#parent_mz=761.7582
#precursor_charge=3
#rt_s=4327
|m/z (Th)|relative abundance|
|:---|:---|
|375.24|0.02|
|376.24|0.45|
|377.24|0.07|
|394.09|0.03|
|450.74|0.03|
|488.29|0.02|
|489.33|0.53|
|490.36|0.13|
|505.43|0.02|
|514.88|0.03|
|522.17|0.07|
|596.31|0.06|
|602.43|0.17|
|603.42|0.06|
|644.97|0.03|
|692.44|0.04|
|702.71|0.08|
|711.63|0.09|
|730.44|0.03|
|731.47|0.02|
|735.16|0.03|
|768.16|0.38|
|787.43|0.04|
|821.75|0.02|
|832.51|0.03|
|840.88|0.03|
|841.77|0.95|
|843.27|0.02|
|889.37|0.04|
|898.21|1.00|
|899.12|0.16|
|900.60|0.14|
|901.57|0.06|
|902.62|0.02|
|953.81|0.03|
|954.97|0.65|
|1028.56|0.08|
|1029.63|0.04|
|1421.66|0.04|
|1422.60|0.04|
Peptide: [+229.1629]-VANDTGIQYDDIFILK[+229.1629], high
Modifications: a TMT 6/10/11-plex tag on the N-terminus and a TMT 6/10/11-plex tag on K16
Molecular formula: C99[13C]8H169N21[15N]2O31
Monoisotopic mass: 2282.2564 Da
Precursor error: -1.6 ppm
Explained intensity: 90%
Backbone bonds with an ion: 10 of 15
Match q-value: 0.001
Measured neutral mass: 2282.253 Da
Order not shown by the fragments: V1-T5
Ions assigned: 898.21 b14++, 841.77 b13++, 954.97 b15++, 489.33 y2, 376.24 y1, 768.16 b12++, 602.43 y3, 900.60 b7, 490.36 y2 13C, 711.63 b11++, 702.71 b11-H2O++ or b11-NH3++, 1028.56 b8, 377.24 y1 13C, 596.31 b9++, 603.42 y3 13C, 901.57 b7 13C, 1029.63 b8 13C, 787.43 b6, 1422.60 b11 13C, 1421.66 b11, 692.44 y9++, 644.97 b10-H2O++, 730.44 b5, 514.88 b8++, 832.51 b13-H2O++, 375.24 y4++

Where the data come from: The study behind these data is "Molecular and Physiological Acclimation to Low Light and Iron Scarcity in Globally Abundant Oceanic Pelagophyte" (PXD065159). Organism of origin: Pelagomonas calceolata. The study examines how the marine pelagophyte Pelagomonas calceolata acclimates to combined iron and light limitation. Cultures grown at high or low light and iron replete, deplete, or iron-resupplied were sampled at day and night for TMT-labelled proteomics, pooled into five TMT 10-plex sets with internal reference channels and fractionated by high-pH chromatography. Digestion of the proteins employed trypsin. Instrument and fragmentation method: LTQ Orbitrap Velos, CID. Fragment m/z values are accurate only to about 0.5.